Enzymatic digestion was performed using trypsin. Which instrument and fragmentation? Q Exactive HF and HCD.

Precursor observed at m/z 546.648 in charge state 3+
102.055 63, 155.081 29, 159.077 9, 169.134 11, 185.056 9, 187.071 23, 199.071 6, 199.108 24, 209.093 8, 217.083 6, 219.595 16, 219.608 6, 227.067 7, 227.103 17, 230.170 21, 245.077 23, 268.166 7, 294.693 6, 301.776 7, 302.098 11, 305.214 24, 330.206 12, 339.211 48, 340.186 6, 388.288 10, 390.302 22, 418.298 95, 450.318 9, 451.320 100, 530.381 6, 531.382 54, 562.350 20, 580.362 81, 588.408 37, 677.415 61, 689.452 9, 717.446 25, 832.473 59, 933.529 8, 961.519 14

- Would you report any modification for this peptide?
  Yes. Modification entry: a TMTpro tag on the N-terminus and a TMTpro tag on K9.

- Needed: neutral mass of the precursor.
  1636.922 Da = 3 × (m/z − 1.00728).

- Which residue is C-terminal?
  Lysine, symbol K.

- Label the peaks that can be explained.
  102.06 E immonium | 159.08 internal GE-CO | 187.07 internal GE | 199.11 internal EP-CO | 209.09 internal EP-H2O | 217.08 internal ED-CO | 227.07 internal ED-H2O | 227.10 internal EP | 245.08 internal ED | 302.10 internal GED | 305.21 whole tag | 330.21 y(3)-H2O++ | 339.21 y(3)++ | 390.30 a(1) | 418.30 b(1) | 451.32 y(1) | 531.38 b(2) | 562.35 y(2)-H2O | 580.36 y(2) | 588.41 b(3) | 677.42 y(3) | 689.45 a(4) | 717.45 b(4) | 832.47 b(5) | 961.52 b(6)

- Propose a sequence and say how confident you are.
  (+304.21)-LLGEDEPEK(+304.21) (99%)

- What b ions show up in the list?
  b1, b2, b3, b4, b5 and b6.

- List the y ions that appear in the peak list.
  y1, y2 and y3.

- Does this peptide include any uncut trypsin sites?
  Missed cleavages: none.